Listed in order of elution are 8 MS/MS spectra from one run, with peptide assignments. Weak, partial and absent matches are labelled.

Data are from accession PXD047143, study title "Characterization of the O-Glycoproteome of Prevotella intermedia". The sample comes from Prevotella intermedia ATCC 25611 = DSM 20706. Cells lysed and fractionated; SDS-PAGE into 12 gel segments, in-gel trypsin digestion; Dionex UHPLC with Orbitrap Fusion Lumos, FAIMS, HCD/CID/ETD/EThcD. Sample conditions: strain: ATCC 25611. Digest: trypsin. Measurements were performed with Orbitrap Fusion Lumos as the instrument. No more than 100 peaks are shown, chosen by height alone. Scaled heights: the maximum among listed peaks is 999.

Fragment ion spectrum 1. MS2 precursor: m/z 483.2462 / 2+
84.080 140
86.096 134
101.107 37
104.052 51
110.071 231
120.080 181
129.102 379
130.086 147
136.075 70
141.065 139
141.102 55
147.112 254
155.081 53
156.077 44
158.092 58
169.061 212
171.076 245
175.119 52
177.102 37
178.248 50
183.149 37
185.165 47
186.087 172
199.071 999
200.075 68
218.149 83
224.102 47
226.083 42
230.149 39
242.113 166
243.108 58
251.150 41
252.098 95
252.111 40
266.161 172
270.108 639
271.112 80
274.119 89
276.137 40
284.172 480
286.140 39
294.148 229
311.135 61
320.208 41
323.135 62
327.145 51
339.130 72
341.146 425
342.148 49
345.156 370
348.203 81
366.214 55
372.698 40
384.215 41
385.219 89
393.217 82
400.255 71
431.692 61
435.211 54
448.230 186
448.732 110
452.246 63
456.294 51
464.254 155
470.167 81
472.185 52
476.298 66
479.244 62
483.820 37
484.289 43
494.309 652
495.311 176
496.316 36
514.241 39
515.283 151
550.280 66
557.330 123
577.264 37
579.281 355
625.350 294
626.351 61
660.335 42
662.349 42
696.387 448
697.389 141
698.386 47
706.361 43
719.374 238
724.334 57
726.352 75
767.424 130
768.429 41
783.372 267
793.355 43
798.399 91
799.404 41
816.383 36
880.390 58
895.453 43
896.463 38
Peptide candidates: {"(+26.02)-DGAAMPIHK": "60%"}
Precursor neutral mass: 964.478 Da
What each peak is: [(84.080, "K-NH3 immonium"), (86.096, "L/I immonium"), (101.107, "K immonium"), (104.052, "M immonium"), (110.071, "H immonium"), (129.102, "y1-H2O"), (130.086, "y1-NH3"), (147.112, "y1"), (171.076, "a2"), (199.071, "b2"), (200.075, "b2 iso1"), (242.113, "a3"), (251.150, "internal IH"), (252.098, "b3-H2O"), (266.161, "y2-H2O"), (270.108, "b3"), (271.112, "b3 iso1"), (284.172, "y2"), (323.135, "b4-H2O"), (341.146, "b4"), (342.148, "b4 iso1"), (348.203, "internal PIH"), (384.215, "y7^2"), (472.185, "b5"), (476.298, "y4-H2O"), (479.244, "internal MPIH"), (494.309, "y4"), (495.311, "y4 iso1"), (496.316, "y4 iso2"), (625.350, "y5"), (626.351, "y5 iso1"), (696.387, "y6"), (697.389, "y6 iso1"), (698.386, "y6 iso2"), (767.424, "y7"), (768.429, "y7 iso1")]

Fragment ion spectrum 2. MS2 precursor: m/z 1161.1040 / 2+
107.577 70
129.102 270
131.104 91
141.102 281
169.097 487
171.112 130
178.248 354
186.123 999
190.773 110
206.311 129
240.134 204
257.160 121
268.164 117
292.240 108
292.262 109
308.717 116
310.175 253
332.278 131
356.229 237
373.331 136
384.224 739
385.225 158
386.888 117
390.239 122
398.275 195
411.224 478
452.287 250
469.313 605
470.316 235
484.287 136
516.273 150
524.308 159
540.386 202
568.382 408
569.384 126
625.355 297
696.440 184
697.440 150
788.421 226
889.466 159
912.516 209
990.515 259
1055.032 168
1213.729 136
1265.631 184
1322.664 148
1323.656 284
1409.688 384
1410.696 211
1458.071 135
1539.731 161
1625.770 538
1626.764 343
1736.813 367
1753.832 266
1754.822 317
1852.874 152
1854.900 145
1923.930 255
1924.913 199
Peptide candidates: {"LVK(+57.02)AVQSESGFQTTYTLTYK": "45%", "(+57.02)-LVKAVQSESGFQTTYTLTYK": "30%"}
Precursor neutral mass: 2320.193 Da
What each peak is (top candidate): [(129.102, "y1-H2O"), (171.112, "internal AV"), (257.160, "internal K(+57.02)A"), (310.175, "y2"), (356.229, "internal VK(+57.02)A"), (398.275, "b3"), (411.224, "y3"), (452.287, "b4-NH3"), (469.313, "b4"), (470.316, "b4 iso1"), (484.287, "internal K(+57.02)AVQ"), (524.308, "y4"), (540.386, "a5"), (568.382, "b5"), (569.384, "b5 iso1"), (625.355, "y5"), (696.440, "b6"), (697.440, "b6 iso1"), (788.421, "y6"), (889.466, "y7"), (912.516, "b8"), (990.515, "y8"), (1055.032, "y18^2"), (1265.631, "y10"), (1322.664, "y11"), (1409.688, "y12"), (1410.696, "y12 iso1"), (1625.770, "y14"), (1626.764, "y14 iso1"), (1736.813, "y15-NH3"), (1753.832, "y15"), (1754.822, "y15 iso1"), (1923.930, "y17")]

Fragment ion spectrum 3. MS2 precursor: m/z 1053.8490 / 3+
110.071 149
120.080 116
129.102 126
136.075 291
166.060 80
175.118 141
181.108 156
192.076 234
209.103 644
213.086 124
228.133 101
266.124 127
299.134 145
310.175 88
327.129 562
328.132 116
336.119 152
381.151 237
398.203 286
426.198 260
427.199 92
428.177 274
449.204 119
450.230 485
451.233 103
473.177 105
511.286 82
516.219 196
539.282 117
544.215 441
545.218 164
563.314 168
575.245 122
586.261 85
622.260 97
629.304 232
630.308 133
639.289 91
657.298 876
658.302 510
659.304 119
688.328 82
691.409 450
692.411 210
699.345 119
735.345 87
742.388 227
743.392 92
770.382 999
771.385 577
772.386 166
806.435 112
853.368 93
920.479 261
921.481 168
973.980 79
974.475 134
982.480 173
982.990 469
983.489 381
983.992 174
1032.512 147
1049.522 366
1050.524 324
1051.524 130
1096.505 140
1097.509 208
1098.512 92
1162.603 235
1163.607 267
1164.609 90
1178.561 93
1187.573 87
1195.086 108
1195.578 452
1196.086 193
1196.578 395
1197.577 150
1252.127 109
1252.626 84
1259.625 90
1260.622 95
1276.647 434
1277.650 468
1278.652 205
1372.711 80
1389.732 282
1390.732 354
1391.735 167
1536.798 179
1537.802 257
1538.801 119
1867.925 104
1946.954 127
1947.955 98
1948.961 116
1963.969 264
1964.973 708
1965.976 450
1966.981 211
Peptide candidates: {"AHGDYILPDNVPSNEFLNLENDKISTSR as its M+1 isotope": "80%", "AHGDYILPDNVPSN(+0.98)EFLNLENDKISTSR": "10%"}
Precursor neutral mass: 3158.525 Da (M+1 peak)
What each peak is (top candidate): [(110.071, "H immonium"), (120.080, "F immonium"), (136.075, "Y immonium"), (175.118, "y1"), (181.108, "a2"), (209.103, "b2"), (213.086, "internal PD"), (228.133, "internal LN"), (266.124, "b3"), (299.134, "internal PSN"), (327.129, "internal PDN"), (328.132, "internal PDN iso1"), (336.119, "internal GDY"), (381.151, "b4"), (398.203, "internal NVPS"), (426.198, "internal PDNV"), (427.199, "internal PDNV iso1"), (428.177, "internal PSNE"), (449.204, "internal GDYI"), (450.230, "y4"), (451.233, "y4 iso1"), (473.177, "internal HGDY"), (516.219, "a5"), (544.215, "b5"), (545.218, "b5 iso1"), (563.314, "y5"), (575.245, "internal PSNEF"), (629.304, "a6"), (630.308, "a6 iso1"), (639.289, "b6-H2O"), (657.298, "b6"), (658.302, "b6 iso1"), (659.304, "b6 iso2"), (688.328, "internal PSNEFL"), (691.409, "y6"), (692.411, "y6 iso1"), (742.388, "a7"), (743.392, "a7 iso1"), (770.382, "b7"), (771.385, "b7 iso1"), (772.386, "b7 iso2"), (806.435, "y7"), (920.479, "y8"), (921.481, "y8 iso1"), (973.980, "y17-NH3^2"), (974.475, "y17-NH3^2 iso1"), (1049.522, "y9"), (1050.524, "y9 iso1"), (1051.524, "y9 iso2"), (1096.505, "b10"), (1097.509, "b10 iso1"), (1098.512, "b10 iso2"), (1162.603, "y10"), (1163.607, "y10 iso1"), (1164.609, "y10 iso2"), (1195.086, "y21^2"), (1195.578, "b11"), (1196.578, "b11 iso1"), (1197.577, "b11 iso2"), (1259.625, "y11-NH3"), (1260.622, "y11-NH3 iso1"), (1276.647, "y11"), (1277.650, "y11 iso1"), (1278.652, "y11 iso2"), (1372.711, "y12-NH3"), (1389.732, "y12"), (1390.732, "y12 iso1"), (1391.735, "y12 iso2"), (1536.798, "y13"), (1537.802, "y13 iso1"), (1538.801, "y13 iso2"), (1946.954, "y17-NH3"), (1947.955, "y17-NH3 iso1"), (1948.961, "y17-NH3 iso2"), (1963.969, "y17"), (1964.973, "y17 iso1"), (1965.976, "y17 iso2"), (1966.981, "y17 iso3")]

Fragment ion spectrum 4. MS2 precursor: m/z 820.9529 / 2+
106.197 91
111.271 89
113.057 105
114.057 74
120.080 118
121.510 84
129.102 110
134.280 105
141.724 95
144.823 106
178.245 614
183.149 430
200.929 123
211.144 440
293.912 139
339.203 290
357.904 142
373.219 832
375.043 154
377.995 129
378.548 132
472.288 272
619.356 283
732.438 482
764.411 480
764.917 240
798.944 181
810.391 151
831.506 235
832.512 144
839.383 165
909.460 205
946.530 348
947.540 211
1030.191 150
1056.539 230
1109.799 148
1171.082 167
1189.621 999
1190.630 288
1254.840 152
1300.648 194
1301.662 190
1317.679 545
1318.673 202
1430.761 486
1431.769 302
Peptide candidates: {"IPLQNEDVLFVPTR": "99%"}
PTMs: none; Share of listed intensity explained: 71%; Precursor neutral mass: 1639.891 Da; Termini: one end was not made by the enzyme
What each peak is: [(120.080, "F immonium"), (183.149, "a2"), (211.144, "b2"), (339.203, "internal PLQ"), (373.219, "y3"), (472.288, "y4"), (619.356, "y5"), (732.438, "y6"), (764.411, "y13^2"), (764.917, "y13^2 iso1"), (810.391, "b7"), (831.506, "y7"), (832.512, "y7 iso1"), (909.460, "b8"), (946.530, "y8"), (947.540, "y8 iso1"), (1189.621, "y10"), (1190.630, "y10 iso1"), (1300.648, "y11-NH3"), (1301.662, "y11-NH3 iso1"), (1317.679, "y11"), (1318.673, "y11 iso1"), (1430.761, "y12"), (1431.769, "y12 iso1")]

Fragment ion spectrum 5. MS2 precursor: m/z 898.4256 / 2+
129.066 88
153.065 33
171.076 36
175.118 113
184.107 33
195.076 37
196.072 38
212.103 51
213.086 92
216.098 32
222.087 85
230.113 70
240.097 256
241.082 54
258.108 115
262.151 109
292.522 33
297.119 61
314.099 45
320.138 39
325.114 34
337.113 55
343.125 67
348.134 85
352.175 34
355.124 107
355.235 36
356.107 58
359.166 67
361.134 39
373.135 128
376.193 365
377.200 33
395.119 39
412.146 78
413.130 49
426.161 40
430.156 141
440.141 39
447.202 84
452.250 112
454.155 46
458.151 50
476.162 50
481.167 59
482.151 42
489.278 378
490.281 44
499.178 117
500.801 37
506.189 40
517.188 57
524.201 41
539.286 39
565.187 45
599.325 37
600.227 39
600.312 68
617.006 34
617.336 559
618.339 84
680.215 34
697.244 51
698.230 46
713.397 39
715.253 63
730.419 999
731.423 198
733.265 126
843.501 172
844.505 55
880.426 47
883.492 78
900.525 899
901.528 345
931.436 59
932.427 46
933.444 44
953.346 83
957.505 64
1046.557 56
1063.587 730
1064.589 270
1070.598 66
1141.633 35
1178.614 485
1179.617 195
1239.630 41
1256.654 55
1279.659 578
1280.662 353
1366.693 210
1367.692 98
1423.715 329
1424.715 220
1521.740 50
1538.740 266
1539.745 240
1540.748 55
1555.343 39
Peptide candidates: {"(+42.01)-NTDGSTDYGILQINSR": "85%"}
PTMs: acetylation on the N-terminus; Share of listed intensity explained: 82%; Precursor neutral mass: 1794.837 Da
What each peak is: [(129.066, "a1"), (175.118, "y1"), (230.113, "a2"), (240.097, "b2-H2O"), (241.082, "b2-NH3"), (258.108, "b2"), (262.151, "y2"), (355.124, "b3-H2O"), (355.235, "internal ILQ"), (356.107, "b3-NH3"), (359.166, "y3-NH3"), (361.134, "internal TDGS"), (373.135, "b3"), (376.193, "y3"), (377.200, "y3 iso1"), (412.146, "b4-H2O"), (413.130, "b4-NH3"), (430.156, "b4"), (489.278, "y4"), (490.281, "y4 iso1"), (499.178, "b5-H2O"), (517.188, "b5"), (599.325, "y5-H2O"), (600.227, "b6-H2O"), (600.312, "y5-NH3"), (617.336, "y5"), (618.339, "y5 iso1"), (713.397, "y6-NH3"), (715.253, "b7-H2O"), (730.419, "y6"), (731.423, "y6 iso1"), (733.265, "b7"), (843.501, "y7"), (844.505, "y7 iso1"), (883.492, "y8-NH3"), (900.525, "y8"), (901.528, "y8 iso1"), (953.346, "b9"), (1046.557, "y9-NH3"), (1063.587, "y9"), (1064.589, "y9 iso1"), (1178.614, "y10"), (1179.617, "y10 iso1"), (1279.659, "y11"), (1280.662, "y11 iso1"), (1366.693, "y12"), (1367.692, "y12 iso1"), (1423.715, "y13"), (1424.715, "y13 iso1"), (1538.740, "y14"), (1539.745, "y14 iso1"), (1540.748, "y14 iso2")]

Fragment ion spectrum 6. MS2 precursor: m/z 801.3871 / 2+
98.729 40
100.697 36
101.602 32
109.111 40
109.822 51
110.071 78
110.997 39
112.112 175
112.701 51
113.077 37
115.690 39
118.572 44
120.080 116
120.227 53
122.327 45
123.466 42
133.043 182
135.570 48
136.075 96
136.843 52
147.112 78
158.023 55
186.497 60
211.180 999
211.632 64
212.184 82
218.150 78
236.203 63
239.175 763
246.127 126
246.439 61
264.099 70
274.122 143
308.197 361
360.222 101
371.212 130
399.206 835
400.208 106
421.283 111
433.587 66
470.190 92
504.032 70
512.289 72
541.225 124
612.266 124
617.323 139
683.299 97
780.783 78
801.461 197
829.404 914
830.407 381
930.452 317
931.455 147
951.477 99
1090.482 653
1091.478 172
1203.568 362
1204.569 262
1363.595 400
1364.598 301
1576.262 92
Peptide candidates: {"(+26.02)-VLC(+57.02)LC(+57.02)TPDQEAAAK": "85%"}
PTMs: an acetaldehyde adduct on the N-terminus, carbamidomethylation on C3 and carbamidomethylation on C5; Share of listed intensity explained: 75%; Precursor neutral mass: 1600.760 Da
What each peak is: [(133.043, "C(cam) immonium"), (147.112, "y1"), (211.180, "a2"), (212.184, "a2 iso1"), (218.150, "y2"), (239.175, "b2"), (246.127, "internal LC(+57.02)-CO"), (274.122, "internal LC(+57.02)"), (360.222, "y4"), (371.212, "a3"), (399.206, "b3"), (400.208, "b3 iso1"), (470.190, "internal PDQE"), (512.289, "b4"), (541.225, "internal PDQEA"), (612.266, "internal PDQEAA"), (617.323, "y6"), (829.404, "y8"), (830.407, "y8 iso1"), (930.452, "y9"), (931.455, "y9 iso1"), (1090.482, "y10"), (1091.478, "y10 iso1"), (1203.568, "y11"), (1204.569, "y11 iso1"), (1363.595, "y12"), (1364.598, "y12 iso1")]

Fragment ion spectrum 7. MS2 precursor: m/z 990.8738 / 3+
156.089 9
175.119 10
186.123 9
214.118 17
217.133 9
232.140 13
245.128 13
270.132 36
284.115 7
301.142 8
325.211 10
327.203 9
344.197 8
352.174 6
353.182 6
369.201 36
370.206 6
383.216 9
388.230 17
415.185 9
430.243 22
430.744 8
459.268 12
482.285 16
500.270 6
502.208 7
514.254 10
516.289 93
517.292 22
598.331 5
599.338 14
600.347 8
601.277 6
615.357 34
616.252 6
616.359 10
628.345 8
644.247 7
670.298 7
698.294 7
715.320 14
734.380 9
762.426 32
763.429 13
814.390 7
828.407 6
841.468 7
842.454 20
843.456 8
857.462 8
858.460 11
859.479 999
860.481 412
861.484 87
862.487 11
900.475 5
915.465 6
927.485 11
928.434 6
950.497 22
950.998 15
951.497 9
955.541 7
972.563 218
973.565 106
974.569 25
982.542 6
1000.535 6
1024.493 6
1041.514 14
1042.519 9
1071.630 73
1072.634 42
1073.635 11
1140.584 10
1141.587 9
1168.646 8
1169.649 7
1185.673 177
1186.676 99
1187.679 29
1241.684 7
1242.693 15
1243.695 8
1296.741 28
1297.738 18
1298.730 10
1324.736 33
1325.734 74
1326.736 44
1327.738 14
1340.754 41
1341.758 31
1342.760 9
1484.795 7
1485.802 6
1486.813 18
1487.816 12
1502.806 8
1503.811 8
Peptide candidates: {"IEVFLLRELNQEMRLWDVLVEPAR as its M+2 isotope": "40%"}
Precursor neutral mass: 2969.600 Da (M+2 peak)
What each peak is: [(175.119, "y1"), (599.338, "y10^2"), (734.380, "y12-NH3^2"), (1484.795, "b12"), (1485.802, "b12 iso1"), (1486.813, "b12 iso2"), (1487.816, "b12 iso3")]

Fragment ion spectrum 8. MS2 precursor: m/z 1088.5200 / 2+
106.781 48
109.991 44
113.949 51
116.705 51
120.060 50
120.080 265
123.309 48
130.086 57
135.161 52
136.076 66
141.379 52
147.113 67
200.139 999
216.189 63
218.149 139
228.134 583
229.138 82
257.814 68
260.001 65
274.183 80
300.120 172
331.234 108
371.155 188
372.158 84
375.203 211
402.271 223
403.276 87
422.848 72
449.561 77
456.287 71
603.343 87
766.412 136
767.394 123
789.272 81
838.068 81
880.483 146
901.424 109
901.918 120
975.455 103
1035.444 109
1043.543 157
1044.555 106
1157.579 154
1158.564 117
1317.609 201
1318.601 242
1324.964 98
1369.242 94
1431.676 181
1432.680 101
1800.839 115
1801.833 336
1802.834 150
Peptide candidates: {"NIFPSDALC(+57.02)DYLYSN(+0.98)ALAK": "70%"}
Precursor neutral mass: 2175.025 Da
What each peak is: [(120.080, "F immonium"), (130.086, "y1-NH3"), (136.076, "Y immonium"), (147.113, "y1"), (200.139, "a2"), (218.149, "y2"), (228.134, "b2"), (229.138, "b2 iso1"), (300.120, "internal PSD"), (331.234, "y3"), (371.155, "internal PSDA"), (372.158, "internal PSDA iso1"), (375.203, "b3"), (402.271, "y4"), (403.276, "y4 iso1"), (767.394, "y7"), (880.483, "y8"), (901.424, "y16^2"), (901.918, "y16^2 iso1"), (1043.543, "y9"), (1044.555, "y9 iso1"), (1158.564, "y10"), (1318.601, "y11"), (1431.676, "y12"), (1432.680, "y12 iso1"), (1801.833, "y16"), (1802.834, "y16 iso1")]